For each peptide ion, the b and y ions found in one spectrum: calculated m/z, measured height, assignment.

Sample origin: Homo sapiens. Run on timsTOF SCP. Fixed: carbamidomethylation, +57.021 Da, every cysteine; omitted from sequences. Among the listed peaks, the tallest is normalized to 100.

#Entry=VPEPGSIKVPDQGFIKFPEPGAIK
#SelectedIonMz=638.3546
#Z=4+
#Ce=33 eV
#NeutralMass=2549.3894
#m/z	rel_int %	assignment
356.205	100	y7^2
454.266	57	b9^2
485.308	52	y5
711.404	83	y7
808.456	40	b8
858.472	83	y8
1099.651	32	y10

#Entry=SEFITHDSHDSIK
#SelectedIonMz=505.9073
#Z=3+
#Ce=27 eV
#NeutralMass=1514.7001
#m/z	rel_int %	assignment
217.082	53	b2
300.161	32	y5^2
347.229	24	y3
358.174	37	b6^2
364.150	30	b3
462.256	39	y4
469.720	54	y8^2
477.234	36	b4
520.244	47	y9^2
576.786	100	y10^2
585.247	52	b10^2
650.320	99	y11^2
686.347	54	y6
715.341	25	b6
801.374	21	y7

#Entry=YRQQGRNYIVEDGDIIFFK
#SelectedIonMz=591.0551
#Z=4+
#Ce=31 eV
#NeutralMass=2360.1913
#m/z	rel_int %	assignment
395.209	73	b6^2
441.250	50	y3
452.231	81	b7^2
554.334	41	y4
590.305	99	b9^2
639.839	100	b10^2
667.418	50	y5
704.360	45	b11^2
761.873	49	b12^2
782.445	63	y6
847.898	56	b14^2

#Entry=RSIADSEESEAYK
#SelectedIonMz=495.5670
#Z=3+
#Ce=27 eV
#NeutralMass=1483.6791
#m/z	rel_int %	assignment
357.224	32	b3
543.289	100	b5
597.288	72	y5
630.321	71	b6
726.330	76	y6
759.363	70	b7
888.406	43	b8

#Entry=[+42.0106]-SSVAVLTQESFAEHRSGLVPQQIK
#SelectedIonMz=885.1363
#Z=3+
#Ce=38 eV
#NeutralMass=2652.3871
#m/z	rel_int %	assignment
316.150	58	b3
387.187	100	b4
388.255	37	y3
486.256	66	b5
516.314	38	y4
563.341	18	y10^2
599.340	35	b6
613.367	22	y5
631.870	44	y11^2
700.388	9	b7
712.435	37	y6
731.910	30	y13^2
764.868	25	b14^2
828.446	37	b8
848.960	33	y15^2
886.434	25	b16^2
913.481	7	y16^2
957.489	25	b9
969.573	22	y9
977.511	20	y17^2
1028.035	42	y18^2
1044.521	16	b10
1084.577	25	y19^2
1169.629	26	y21^2
1197.606	36	b22^2

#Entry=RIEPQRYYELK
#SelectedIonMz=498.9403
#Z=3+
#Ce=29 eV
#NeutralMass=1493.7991
#m/z	rel_int %	assignment
260.197	100	y2
390.727	52	b6^2
399.235	44	b3
472.259	39	b7^2
496.288	45	b4
500.267	4	y7^2
548.793	38	y8^2
553.791	44	b8^2
613.314	40	y9^2
618.312	88	b9^2
624.346	28	b5
669.856	4	y10^2
674.854	79	b10^2
1225.621	9	y9

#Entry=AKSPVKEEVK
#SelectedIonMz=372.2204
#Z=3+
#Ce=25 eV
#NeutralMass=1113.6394
#m/z	rel_int %	assignment
242.150	57	b5^2
246.181	79	y2
375.224	43	y3
384.224	99	b4
435.240	100	b8^2
483.293	82	b5
484.774	50	b9^2
504.266	59	y4
740.430	25	b7
869.473	36	b8

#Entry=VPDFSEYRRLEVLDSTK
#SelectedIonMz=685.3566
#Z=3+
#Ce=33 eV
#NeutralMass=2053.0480
#m/z	rel_int %	assignment
248.160	79	y2
450.219	69	y4
563.304	71	y5
575.786	30	b9^2
662.372	84	y6
675.298	9	b6
860.439	93	b14^2
903.955	62	b15^2
929.471	36	y15^2
954.479	100	b16^2
977.997	78	y16^2

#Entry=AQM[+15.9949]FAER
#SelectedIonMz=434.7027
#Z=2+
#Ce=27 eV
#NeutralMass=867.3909
#m/z	rel_int %	assignment
304.162	70	y2
375.199	31	y3
494.207	57	b4
522.267	63	y4
669.302	100	y5
797.361	45	y6

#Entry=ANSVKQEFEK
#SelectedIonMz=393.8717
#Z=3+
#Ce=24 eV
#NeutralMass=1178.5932
#m/z	rel_int %	assignment
276.155	100	y2
404.714	71	y6^2
423.224	97	y3
497.764	73	y8^2
552.266	71	y4
680.325	61	y5
757.384	42	b7
808.420	92	y6

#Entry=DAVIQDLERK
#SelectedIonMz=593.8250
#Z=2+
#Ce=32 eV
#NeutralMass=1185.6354
#m/z	rel_int %	assignment
286.140	47	b3
303.214	24	y2
399.224	19	b4
432.257	24	y3
545.341	48	y4
642.309	21	b6
660.367	100	y5
755.393	3	b7
788.426	79	y6
884.436	6	b8
901.510	75	y7
1000.579	15	y8

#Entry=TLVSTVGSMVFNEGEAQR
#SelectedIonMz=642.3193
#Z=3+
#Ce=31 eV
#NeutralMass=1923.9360
#m/z	rel_int %	assignment
314.207	68	b3
374.215	29	y3
401.239	60	b4
475.720	58	y8^2
502.287	46	b5
503.257	42	y4
525.254	80	y9^2
560.279	81	y5
601.356	37	b6
658.377	61	b7
689.321	49	y6
712.335	100	y13^2
745.409	47	b8
762.859	66	y14^2
803.364	58	y7
855.909	54	y16^2
876.450	44	b9
912.451	59	y17^2
950.433	48	y8
975.518	30	b10
1049.501	32	y9
1180.542	34	y10
1267.574	46	y11
1324.595	72	y12